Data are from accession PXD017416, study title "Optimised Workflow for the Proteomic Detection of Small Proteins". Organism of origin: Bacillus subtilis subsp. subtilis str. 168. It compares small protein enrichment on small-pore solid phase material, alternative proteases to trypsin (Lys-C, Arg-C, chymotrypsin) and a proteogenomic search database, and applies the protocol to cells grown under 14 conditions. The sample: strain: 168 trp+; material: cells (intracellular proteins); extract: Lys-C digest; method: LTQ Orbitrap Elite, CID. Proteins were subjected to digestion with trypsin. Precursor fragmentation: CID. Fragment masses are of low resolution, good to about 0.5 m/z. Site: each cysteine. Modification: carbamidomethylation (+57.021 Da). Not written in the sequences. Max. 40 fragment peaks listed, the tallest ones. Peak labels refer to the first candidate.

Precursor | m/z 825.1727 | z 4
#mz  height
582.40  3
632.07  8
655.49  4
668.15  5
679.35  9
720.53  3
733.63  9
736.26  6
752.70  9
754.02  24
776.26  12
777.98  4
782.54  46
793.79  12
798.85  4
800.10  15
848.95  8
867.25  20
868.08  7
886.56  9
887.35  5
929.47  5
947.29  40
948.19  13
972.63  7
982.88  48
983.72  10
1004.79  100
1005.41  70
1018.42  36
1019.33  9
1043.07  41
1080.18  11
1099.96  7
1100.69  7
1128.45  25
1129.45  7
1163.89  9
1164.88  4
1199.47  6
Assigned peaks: 632.07 is y5; 754.02 is b7; 867.25 is y15++; 886.56 is y24+++; 947.29 is y16++; 982.88 is y17++; 1018.42 is y18++; 1043.07 is b10; 1128.45 is y20++; 1163.89 is y21++; 1199.47 is y10
Leading candidate: ATNPEQLFAAGYAACFDSALQLVARTERVK
Probability: 99%
Modifications: only the fixed ones; Formula: C145H229N41O45S; Calculated mass: 3296.6612 Da; Explained intensity: 39%; Bond coverage: 10 of 29; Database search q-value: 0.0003; Organism: Bacillus subtilis; Precursor neutral mass: 3296.662 Da; Stretches of unproven order: A1-Q6, F8-A9, G11-Y12, F16-L20, Q21-R25, T26-K30